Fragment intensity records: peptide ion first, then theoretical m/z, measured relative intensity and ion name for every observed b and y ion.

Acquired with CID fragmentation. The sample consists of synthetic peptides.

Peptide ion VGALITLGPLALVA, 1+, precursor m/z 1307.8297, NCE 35
583.381[5.0%] "y6"
640.403[12.0%] "y7"
668.434[4.0%] "b7"
725.456[4.0%] "b8"
753.487[5.0%] "y8"
822.508[2.0%] "b9"
854.535[7.0%] "y9"
935.592[7.0%] "b10"
967.619[2.0%] "y10"
1006.630[40.0%] "b11"
1080.703[1.0%] "y11"
1119.714[48.0%] "b12"
1218.782[100.0%] "b13"

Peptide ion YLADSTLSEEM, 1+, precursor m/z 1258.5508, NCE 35
463.219[14.0%] "b4"
495.176[2.0%] "y4"
550.251[6.0%] "b5"
608.260[4.0%] "y5"
651.298[15.0%] "b6"
709.307[8.0%] "y6"
764.383[41.0%] "b7"
796.339[13.0%] "y7"
851.415[15.0%] "b8"
911.366[6.0%] "y8"
980.457[44.0%] "b9"
982.403[14.0%] "y9"
1095.487[2.0%] "y10"
1109.500[100.0%] "b10"

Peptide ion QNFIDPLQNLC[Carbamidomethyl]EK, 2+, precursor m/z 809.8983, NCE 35
243.109[2.2%] "b2"
390.177[9.0%] "b3"
436.186[7.9%] "y3"
501.258[4.5%] "y8^2+"
503.261[6.7%] "b4"
549.270[4.5%] "y4"
558.771[2.2%] "y9^2+"
615.313[3.4%] "y10^2+"
618.288[16.9%] "b5"
663.313[16.9%] "y5"
688.848[4.5%] "y11^2+"
745.869[2.2%] "y12^2+"
791.372[14.6%] "y6"
828.425[2.2%] "b7"
904.456[2.2%] "y7"
956.484[4.5%] "b8"
1001.508[100.0%] "y8"
1070.526[1.1%] "b9"
1116.535[73.0%] "y9"
1183.611[2.2%] "b10"
1229.620[13.5%] "y10"
1376.688[9.0%] "y11"
1472.684[2.2%] "b12"

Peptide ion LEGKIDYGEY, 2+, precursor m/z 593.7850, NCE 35
182.081[19.0%] "y1"
243.134[33.0%] "b2"
300.155[2.0%] "b3"
311.124[3.0%] "y2"
368.145[6.0%] "y3"
410.216[2.0%] "b7^2+"
428.250[8.0%] "b4"
438.727[3.0%] "b8^2+"
503.248[61.0%] "b9^2+"
531.209[16.0%] "y4"
537.243[2.0%] "y9^2+"
541.334[11.0%] "b5"
646.235[4.0%] "y5"
656.361[21.0%] "b6"
759.320[7.0%] "y6"
819.425[26.0%] "b7"
876.446[15.0%] "b8"
887.415[2.0%] "y7"
944.436[100.0%] "y8"
1005.489[80.0%] "b9"
1073.479[9.0%] "y9"

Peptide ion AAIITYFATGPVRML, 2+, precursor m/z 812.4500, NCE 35
256.166[1.7%] "b3"
263.142[5.1%] "y2"
369.250[5.1%] "b4"
387.221[39.0%] "y7^2+"
419.243[22.0%] "y3"
470.297[5.1%] "b5"
496.273[3.4%] "y9^2+"
518.312[1.7%] "y4"
577.805[3.4%] "y10^2+"
615.365[62.7%] "y5"
628.329[100.0%] "y11^2+"
633.361[13.6%] "b6"
672.386[91.5%] "y6"
681.382[81.3%] "b13^2+"
684.871[10.2%] "y12^2+"
741.413[11.9%] "y13^2+"
746.903[61.0%] "b14^2+"
773.434[33.9%] "y7"
776.931[3.4%] "y14^2+"
780.429[23.7%] "b7"
844.471[20.3%] "y8"
851.466[15.3%] "b8"
952.514[32.2%] "b9"
991.539[55.9%] "y9"
1009.535[13.6%] "b10"
1106.588[5.1%] "b11"
1154.603[15.3%] "y10"
1205.656[16.9%] "b12"
1255.650[13.6%] "y11"
1361.758[16.9%] "b13"
1368.734[3.4%] "y12"